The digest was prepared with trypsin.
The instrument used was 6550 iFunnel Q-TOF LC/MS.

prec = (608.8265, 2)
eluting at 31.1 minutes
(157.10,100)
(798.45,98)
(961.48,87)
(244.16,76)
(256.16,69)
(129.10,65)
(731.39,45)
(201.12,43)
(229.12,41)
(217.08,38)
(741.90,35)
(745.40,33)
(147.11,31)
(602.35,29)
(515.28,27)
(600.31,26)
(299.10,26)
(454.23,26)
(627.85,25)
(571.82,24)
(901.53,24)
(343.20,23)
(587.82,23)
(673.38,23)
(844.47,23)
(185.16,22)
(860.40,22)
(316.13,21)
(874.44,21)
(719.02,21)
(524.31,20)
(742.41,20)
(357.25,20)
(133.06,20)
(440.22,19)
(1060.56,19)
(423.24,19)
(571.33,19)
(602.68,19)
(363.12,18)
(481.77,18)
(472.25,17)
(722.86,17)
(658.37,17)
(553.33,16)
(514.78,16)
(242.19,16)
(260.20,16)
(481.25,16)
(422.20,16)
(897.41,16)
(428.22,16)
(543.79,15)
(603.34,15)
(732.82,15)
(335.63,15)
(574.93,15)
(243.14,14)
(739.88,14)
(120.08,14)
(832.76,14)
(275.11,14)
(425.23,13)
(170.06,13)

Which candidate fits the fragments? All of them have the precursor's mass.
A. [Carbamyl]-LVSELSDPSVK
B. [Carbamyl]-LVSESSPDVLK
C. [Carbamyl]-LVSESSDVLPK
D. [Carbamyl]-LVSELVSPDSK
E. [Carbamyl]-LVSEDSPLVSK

Answer: C, [Carbamyl]-LVSESSDVLPK. Count the b and y ions that match: 9 for A, 12 for B, 14 for C, 9 for D and 9 for E.

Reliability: 85%
Annotation: a1 (129.10), y1 (147.11), b1 (157.10), y2 (244.16), b2 (256.16), b3 (343.20), y3 (357.25), b4-H2O (454.23), y9 2+ (481.25), y5-H2O (553.33), y5 (571.33), prec-NH3 2+ (600.31), y6 (658.37), y7 (745.40), b8 (860.40), y8 (874.44), y9 (961.48), y10 (1060.56)